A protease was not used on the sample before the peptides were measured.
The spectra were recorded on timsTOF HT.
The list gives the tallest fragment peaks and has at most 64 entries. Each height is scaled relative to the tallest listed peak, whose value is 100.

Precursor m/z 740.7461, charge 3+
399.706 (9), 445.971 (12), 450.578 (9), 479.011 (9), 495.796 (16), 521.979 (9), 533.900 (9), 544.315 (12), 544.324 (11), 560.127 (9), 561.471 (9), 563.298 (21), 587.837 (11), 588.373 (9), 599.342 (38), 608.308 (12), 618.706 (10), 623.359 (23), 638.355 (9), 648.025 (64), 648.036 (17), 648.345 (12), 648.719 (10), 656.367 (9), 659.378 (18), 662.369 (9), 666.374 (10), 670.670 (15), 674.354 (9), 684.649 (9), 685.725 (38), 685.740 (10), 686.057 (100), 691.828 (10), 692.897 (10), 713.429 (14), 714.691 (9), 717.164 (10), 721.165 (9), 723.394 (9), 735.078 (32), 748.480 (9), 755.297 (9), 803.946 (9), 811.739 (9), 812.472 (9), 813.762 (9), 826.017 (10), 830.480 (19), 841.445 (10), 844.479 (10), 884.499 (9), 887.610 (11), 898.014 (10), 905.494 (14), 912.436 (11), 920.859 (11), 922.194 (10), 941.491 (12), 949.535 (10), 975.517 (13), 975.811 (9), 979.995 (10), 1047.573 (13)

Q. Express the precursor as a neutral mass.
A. 2219.216 Da. Working: subtract the proton mass 1.00728 from the m/z, then multiply by 3.

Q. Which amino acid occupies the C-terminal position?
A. F, phenylalanine.

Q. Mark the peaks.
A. {"y_4": 563.30, "y_5": 662.37, "y_8": 975.52, "b_6": 748.48, "b_8²⁺": 495.80, "b_9²⁺": 544.32, "b_10²⁺": 587.84, "b_11²⁺": 623.36, "b_13²⁺": 723.39, "b_16²⁺": 898.01, "prec-NH3³⁺": 735.08}

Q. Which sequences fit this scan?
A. KLQKHIQNPSAAELVHFLF (99%)

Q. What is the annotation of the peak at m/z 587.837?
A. m/z 587.837 is assigned as b_10²⁺, that is, the first 10 residues (KLQKHIQNPS), charge 2+.

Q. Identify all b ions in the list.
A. b6, b8, b9, b10, b11, b13 and b16.

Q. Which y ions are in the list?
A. y4, y5 and y8.

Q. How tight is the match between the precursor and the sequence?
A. The m/z should be 740.7478 in theory, so the error is -2.3 ppm.